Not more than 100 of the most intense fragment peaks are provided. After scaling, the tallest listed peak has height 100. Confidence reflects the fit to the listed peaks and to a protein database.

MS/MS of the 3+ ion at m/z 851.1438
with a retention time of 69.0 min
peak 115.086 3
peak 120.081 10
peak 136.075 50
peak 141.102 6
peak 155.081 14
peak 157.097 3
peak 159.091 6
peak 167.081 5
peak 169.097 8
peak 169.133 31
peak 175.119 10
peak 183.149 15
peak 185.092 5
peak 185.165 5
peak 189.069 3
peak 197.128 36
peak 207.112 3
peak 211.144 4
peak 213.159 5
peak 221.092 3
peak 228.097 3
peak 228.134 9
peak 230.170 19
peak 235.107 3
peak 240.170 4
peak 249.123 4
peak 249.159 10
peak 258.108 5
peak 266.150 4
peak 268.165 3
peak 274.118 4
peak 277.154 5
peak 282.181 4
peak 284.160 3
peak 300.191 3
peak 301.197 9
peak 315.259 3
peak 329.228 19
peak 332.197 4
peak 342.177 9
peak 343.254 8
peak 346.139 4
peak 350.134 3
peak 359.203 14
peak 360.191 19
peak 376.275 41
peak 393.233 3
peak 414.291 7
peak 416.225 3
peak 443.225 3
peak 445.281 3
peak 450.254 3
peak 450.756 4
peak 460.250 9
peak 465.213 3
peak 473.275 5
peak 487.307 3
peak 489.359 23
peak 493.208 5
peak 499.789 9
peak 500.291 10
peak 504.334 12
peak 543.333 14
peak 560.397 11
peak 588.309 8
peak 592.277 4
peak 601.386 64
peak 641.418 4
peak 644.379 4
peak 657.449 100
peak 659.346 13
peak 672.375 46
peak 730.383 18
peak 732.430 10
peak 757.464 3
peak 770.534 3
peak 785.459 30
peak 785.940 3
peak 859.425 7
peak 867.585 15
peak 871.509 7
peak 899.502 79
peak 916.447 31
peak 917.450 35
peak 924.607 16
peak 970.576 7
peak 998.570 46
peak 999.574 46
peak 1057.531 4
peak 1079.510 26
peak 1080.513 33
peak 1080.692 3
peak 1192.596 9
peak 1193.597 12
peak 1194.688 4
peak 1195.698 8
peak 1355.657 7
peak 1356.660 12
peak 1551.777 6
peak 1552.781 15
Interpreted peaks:
| m/z | ion |
|---|---|
| 376.28 | y1 +K(+229.16) |
| 489.36 | y2 +I |
| 560.40 | y3 +A |
| 657.45 | y4 +P |
| 329.23 | y4++ |
| 770.53 | y5 +I |
| 867.59 | y6 +P |
| 924.61 | y7 +G |
| 1080.69 | y9 +GV |
| 213.16 | b2 +IV |
| 300.19 | b3 +S |
| 1057.53 | b10 |
| 282.18 | b3-H2O |
| 185.17 | a2 |
| 228.13 | internal-AGV |
| 266.15 | internal-PSV-H2O |
| 268.17 | internal-GPI |
| 284.16 | internal-PSV |
| 159.09 | W immonium |
| 230.17 | cleaved tag |
Top hit: IVSWSQAGVEPSVMGVGPIPAIK(+229.16) (very high, 99%)
PTMs: a TMT 6/10/11-plex tag on K23
Elemental formula: C114[13C]4H192N27[15N]O32S
Calculated mass: 2550.4083 Da
Precursor error: +0.5 ppm
Explained intensity: 23%
Backbone bonds with an ion: 11 of 22
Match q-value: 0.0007
Order not shown by the fragments: I1-V2, W4-E10, P11-M14, G15-V16

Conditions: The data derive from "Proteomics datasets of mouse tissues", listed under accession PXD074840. Derived from Mus musculus. Proteins were digested with trypsin. The instrument was Orbitrap Exploris 240, and the fragmentation method was HCD.